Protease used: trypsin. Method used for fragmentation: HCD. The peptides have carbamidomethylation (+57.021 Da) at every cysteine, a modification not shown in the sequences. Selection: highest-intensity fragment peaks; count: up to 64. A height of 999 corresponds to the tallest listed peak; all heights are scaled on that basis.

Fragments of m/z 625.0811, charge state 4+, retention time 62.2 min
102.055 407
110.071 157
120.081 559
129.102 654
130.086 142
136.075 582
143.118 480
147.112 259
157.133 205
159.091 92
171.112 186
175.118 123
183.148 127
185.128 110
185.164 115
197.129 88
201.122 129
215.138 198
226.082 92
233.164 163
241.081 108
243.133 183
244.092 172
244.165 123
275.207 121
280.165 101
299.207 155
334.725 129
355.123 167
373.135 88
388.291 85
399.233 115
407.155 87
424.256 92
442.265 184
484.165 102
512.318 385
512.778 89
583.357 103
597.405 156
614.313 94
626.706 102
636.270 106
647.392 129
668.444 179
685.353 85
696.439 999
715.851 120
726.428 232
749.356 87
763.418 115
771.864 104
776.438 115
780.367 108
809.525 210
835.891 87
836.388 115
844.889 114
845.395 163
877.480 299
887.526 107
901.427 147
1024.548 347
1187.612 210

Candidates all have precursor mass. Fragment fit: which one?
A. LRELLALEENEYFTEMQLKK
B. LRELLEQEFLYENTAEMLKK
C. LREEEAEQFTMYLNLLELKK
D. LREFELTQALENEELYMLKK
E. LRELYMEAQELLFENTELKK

A; LRELLALEENEYFTEMQLKK. The b and y ions that match come to 16 for A, 5 for B, 4 for C, 4 for D and 5 for E.

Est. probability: 0.99
Fragment ions: {"Imm-E": 102.055, "Imm-F": 120.081, "y1-H2O": 129.102, "y1-NH3": 130.086, "Imm-Y": 136.075, "y1": 147.112, "internal LA-CO": 157.133, "internal LA": 185.128, "internal EL-CO": 215.138, "internal EN-H2O": 226.082, "internal EL": 243.133, "internal EN": 244.092, "y2": 275.207, "internal EEN-H2O": 355.123, "internal EEN": 373.135, "y3": 388.291, "b3": 399.233, "internal NEY": 407.155, "b4": 512.318, "y8 2+": 512.778, "y5": 647.392, "a6": 668.444, "b6": 696.439, "y11 2+": 715.851, "y12-NH3 2+": 771.864, "y6": 776.438, "y12 2+": 780.367, "b7": 809.525, "y13-H2O 2+": 835.891, "y13-NH3 2+": 836.388, "y13 2+": 844.889, "y13 2+ isotope": 845.395, "y7": 877.480, "y8": 1024.548, "y9": 1187.612}